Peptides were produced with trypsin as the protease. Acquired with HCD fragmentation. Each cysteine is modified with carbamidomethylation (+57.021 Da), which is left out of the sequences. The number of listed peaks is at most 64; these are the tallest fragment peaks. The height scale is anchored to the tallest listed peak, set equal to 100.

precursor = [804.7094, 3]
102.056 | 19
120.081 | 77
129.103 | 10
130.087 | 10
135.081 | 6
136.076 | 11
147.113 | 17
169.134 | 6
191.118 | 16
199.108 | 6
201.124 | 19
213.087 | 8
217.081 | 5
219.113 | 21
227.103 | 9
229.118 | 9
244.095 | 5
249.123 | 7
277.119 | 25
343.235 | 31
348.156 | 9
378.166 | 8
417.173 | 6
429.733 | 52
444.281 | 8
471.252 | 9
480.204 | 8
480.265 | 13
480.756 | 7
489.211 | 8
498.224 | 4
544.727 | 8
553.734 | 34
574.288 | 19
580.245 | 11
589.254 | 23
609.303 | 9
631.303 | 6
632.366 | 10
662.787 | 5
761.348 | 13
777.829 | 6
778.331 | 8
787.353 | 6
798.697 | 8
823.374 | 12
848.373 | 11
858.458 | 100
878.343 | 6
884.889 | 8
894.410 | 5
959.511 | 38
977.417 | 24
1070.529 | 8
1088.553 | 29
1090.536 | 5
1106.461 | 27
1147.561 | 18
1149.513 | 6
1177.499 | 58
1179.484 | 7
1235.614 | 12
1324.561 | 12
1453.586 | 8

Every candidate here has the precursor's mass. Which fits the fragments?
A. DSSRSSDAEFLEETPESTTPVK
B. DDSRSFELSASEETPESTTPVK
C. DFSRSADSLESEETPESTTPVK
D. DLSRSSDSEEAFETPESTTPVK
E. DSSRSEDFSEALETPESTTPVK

The answer is D, DLSRSSDSEEAFETPESTTPVK. Series b and y, matched ions: 14 for A, 14 for B, 14 for C, 23 for D and 13 for E.

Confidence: 0.99
Peak identities: y(1) = 147.113, y(3) = 343.235, y(4) = 444.281, y(6) = 632.366, y(8) = 858.458, y(8) 2+ = 429.733, y(9) = 959.511, y(9) 2+ = 480.265, y(10) = 1088.553, y(11) = 1235.614, b(2) = 229.118, b(7) = 761.348, b(8) = 848.373, b(9) = 977.417, b(9) 2+ = 489.211, b(10) = 1106.461, b(10) 2+ = 553.734, b(11) = 1177.499, b(11) 2+ = 589.254, b(12) = 1324.561, b(12) 2+ = 662.787, b(13) = 1453.586, b(14) 2+ = 777.829, y(1)-H2O = 129.103, y(1)-NH3 = 130.087, y(9)-H2O 2+ = 471.252, y(10)-H2O = 1070.529, y(11)-H2O 2+ = 609.303, b(9)-H2O 2+ = 480.204, b(10)-H2O 2+ = 544.727, b(11)-H2O 2+ = 580.245, a(2) = 201.124, parent-H2O 3+ = 798.697, int. AF-CO = 191.118, int. TP = 199.108, int. SE = 217.081, int. AF = 219.113, int. PE = 227.103, int. FE-CO = 249.123, int. FE = 277.119, int. EAF = 348.156, int. FET = 378.166, imm E = 102.056, imm F = 120.081, b(14) 2+ 13C = 778.331